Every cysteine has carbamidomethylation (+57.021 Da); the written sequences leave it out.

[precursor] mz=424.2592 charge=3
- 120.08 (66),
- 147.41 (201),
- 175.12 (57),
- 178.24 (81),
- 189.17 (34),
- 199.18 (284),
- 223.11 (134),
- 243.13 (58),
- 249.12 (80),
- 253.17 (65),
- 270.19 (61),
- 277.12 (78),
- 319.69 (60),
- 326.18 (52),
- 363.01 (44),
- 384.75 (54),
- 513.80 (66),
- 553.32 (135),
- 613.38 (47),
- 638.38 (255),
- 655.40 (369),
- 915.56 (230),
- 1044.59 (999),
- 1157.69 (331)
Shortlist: {"LLEFLPLNRR": "high, 99%"}
Elemental formula: C59H99N17O14
Error: +0.0 ppm
Intensity explained: 78%
Bond coverage: 6 of 9
Neutral mass: 1269.756 Da
Stretches of unproven order: P6-R9
Identified fragments: 120.08: imm F | 175.12: y1 | 199.18: a2 | 243.13: int(LE) | 249.12: int(EF-CO) | 277.12: int(EF) | 319.69: y5-NH3^2 | 384.75: y6^2 | 513.80: y8-H2O^2 | 638.38: y5-NH3 | 655.40: y5 | 915.56: y7 | 1044.59: y8 | 1157.69: y9

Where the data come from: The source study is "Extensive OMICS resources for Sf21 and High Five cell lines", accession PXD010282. The study covers Spodoptera frugiperda and Trichoplusia ni. The sample: strain: High Five; material: cells; extract: tryptic peptides, high pH reversed-phase prefractionated; method: MaxQuant Andromeda peak list, HCD FTMS. The digest was prepared with trypsin. The peak lists were processed by MaxQuant, which moves fragments of known charge to their 1+ m/z.